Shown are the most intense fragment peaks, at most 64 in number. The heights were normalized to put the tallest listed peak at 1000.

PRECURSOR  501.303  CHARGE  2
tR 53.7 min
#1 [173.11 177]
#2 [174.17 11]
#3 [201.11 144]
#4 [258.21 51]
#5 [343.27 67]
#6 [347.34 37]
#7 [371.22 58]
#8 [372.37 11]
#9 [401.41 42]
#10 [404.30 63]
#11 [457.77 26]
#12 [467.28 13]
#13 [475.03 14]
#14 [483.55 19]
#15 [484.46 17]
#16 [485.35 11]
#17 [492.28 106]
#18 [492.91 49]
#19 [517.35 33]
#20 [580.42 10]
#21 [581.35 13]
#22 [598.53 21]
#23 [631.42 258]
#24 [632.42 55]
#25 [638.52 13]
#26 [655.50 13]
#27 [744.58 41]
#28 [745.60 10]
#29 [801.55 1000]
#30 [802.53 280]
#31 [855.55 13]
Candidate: SLGINIGSIK
Confidence in the match: 99%
Alternatives: none
Monoisotopic mass: 1000.5917 Da | Intensity explained: 94% | Bonds covered: 8 of 9 | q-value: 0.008 | Measured neutral mass: 1000.591 Da | Order not shown by the fragments: S8-I9
Interpreted peaks: 801.55 y8 | 802.53 y8 13C | 631.42 y6 | 173.11 a2 | 201.11 b2 | 492.28 parent-H2O 2+ | 343.27 a4 | 404.30 y4 | 371.22 b4 | 632.42 y6 13C | 258.21 b3 | 401.41 y8 2+ | 744.58 y7 | 347.34 y3 | 517.35 y5 | 457.77 y9 2+ | 598.53 b6 | 855.55 b9 | 467.28 b5-H2O | 372.37 b4 13C | 580.42 b6-H2O | 745.60 y7 13C

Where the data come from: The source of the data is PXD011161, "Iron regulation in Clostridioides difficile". Species: Clostridioides difficile 050-P50-2011. Experimental condition: material: cells (cytoplasmic proteome); genotype: wild type; treatment: low iron; dose: 0.2 µM iron; time: exponential growth phase; medium: Clostridium difficile minimal medium (CDMM). Digested with trypsin. Instrument: LTQ Orbitrap Elite, CID. The fragment scans are low resolution (about ±0.5 m/z).